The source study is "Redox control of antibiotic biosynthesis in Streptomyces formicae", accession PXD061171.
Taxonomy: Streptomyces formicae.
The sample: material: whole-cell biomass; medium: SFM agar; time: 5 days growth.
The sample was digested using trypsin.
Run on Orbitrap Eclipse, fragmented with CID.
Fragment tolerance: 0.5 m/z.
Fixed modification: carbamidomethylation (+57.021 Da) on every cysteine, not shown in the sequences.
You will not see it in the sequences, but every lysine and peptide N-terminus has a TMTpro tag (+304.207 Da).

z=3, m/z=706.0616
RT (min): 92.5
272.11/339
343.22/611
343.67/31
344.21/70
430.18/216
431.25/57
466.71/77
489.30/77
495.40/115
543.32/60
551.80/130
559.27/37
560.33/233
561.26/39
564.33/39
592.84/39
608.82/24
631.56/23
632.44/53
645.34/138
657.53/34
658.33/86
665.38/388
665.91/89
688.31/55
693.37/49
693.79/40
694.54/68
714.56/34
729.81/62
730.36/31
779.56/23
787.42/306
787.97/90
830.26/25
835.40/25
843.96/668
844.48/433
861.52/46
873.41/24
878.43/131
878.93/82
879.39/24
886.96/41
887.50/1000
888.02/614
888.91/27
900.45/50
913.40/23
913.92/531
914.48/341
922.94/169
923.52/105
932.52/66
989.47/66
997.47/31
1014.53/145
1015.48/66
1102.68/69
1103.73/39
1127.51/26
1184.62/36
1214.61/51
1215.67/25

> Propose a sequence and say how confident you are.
{"AIAPGFAGINLEDISAPR": 0.99}

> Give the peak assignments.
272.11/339 [y2]
343.22/611 [y3]
343.67/31 [?]
344.21/70 [?]
430.18/216 [y4]
431.25/57 [y4 isotope]
466.71/77 [?]
489.30/77 [b2]
495.40/115 [b8 2+]
543.32/60 [y5]
551.80/130 [b9 2+]
559.27/37 [?]
560.33/233 [b3]
561.26/39 [b3 isotope]
564.33/39 [y10 2+]
592.84/39 [y11 2+]
608.82/24 [b10 2+]
631.56/23 [?]
632.44/53 [?]
645.34/138 [?]
657.53/34 [b4]
658.33/86 [y6]
665.38/388 [b11 2+]
665.91/89 [?]
688.31/55 [?]
693.37/49 [?]
693.79/40 [?]
694.54/68 [?]
714.56/34 [b5]
729.81/62 [?]
730.36/31 [?]
779.56/23 [?]
787.42/306 [y7]
787.97/90 [?]
830.26/25 [?]
835.40/25 [?]
843.96/668 [b14 2+]
844.48/433 [?]
861.52/46 [b6]
873.41/24 [?]
878.43/131 [b15-H2O 2+]
878.93/82 [?]
879.39/24 [?]
886.96/41 [?]
887.50/1000 [b15 2+]
888.02/614 [?]
888.91/27 [?]
900.45/50 [y8]
913.40/23 [?]
913.92/531 [b16-H2O 2+]
914.48/341 [?]
922.94/169 [b16 2+]
923.52/105 [?]
932.52/66 [b7]
989.47/66 [b8]
997.47/31 [y9-NH3]
1014.53/145 [y9]
1015.48/66 [y9 isotope]
1102.68/69 [b9]
1103.73/39 [b9 isotope]
1127.51/26 [y10]
1184.62/36 [y11]
1214.61/51 [?]
1215.67/25 [?]

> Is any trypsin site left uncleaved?
The peptide contains none.

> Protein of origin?
NAD-dependent malic enzyme (J4032_31740, A0ABY3X089), residues 200 to 217 (other genes whose proteins hold it: 1).